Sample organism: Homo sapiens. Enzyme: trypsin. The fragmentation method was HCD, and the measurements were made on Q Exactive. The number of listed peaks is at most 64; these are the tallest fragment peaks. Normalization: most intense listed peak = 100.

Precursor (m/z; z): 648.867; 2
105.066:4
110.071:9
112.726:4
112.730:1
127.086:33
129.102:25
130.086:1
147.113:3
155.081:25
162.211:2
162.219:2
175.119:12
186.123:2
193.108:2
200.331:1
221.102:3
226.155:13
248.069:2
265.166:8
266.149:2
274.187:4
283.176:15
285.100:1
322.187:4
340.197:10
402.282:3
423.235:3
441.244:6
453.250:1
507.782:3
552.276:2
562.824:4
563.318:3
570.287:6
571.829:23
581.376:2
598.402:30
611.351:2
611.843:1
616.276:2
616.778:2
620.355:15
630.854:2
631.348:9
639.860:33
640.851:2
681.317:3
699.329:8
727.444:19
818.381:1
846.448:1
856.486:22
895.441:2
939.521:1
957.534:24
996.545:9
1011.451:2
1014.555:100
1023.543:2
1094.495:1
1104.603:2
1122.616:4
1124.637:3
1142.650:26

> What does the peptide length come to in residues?
A total of 12 residues.

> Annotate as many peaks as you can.
- a2, 127.086
- b2, 155.081
- y1, 175.119
- int. KG, 186.123
- int. PK, 226.155
- b3-H2O, 265.166
- b3-NH3, 266.149
- y2, 274.187
- b3, 283.176
- b4-H2O, 322.187
- b4, 340.197
- y3, 402.282
- b5-H2O, 423.235
- b5, 441.244
- y9++, 507.782
- b6-H2O, 552.276
- y10-H2O++, 562.824
- y10-NH3++, 563.318
- b6, 570.287
- y10++, 571.829
- y5-NH3, 581.376
- y5, 598.402
- y11-H2O++, 611.351
- y11-NH3++, 611.843
- y11++, 620.355
- precursor-H2O++, 639.860
- b7-H2O, 681.317
- b7, 699.329
- y6, 727.444
- y7, 856.486
- b9, 895.441
- y8-H2O, 939.521
- y8, 957.534
- y9-H2O, 996.545
- y9, 1014.555
- b10, 1023.543
- b11-H2O, 1104.603
- b11, 1122.616
- y10-H2O, 1124.637
- y10, 1142.650

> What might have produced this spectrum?
  GPKGTEEPVKVR [99%]

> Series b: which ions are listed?
b2, b3, b4, b5, b6, b7, b9, b10 and b11.

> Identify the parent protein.
Filamin-C (FLNC, Q14315), residues 515 to 526.

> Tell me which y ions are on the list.
y1, y2, y3, y5, y6, y7, y8, y9, y10 and y11.

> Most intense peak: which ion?
The m/z 1014.555 peak is y9, meaning the last 9 residues (GTEEPVKVR), charge 1+.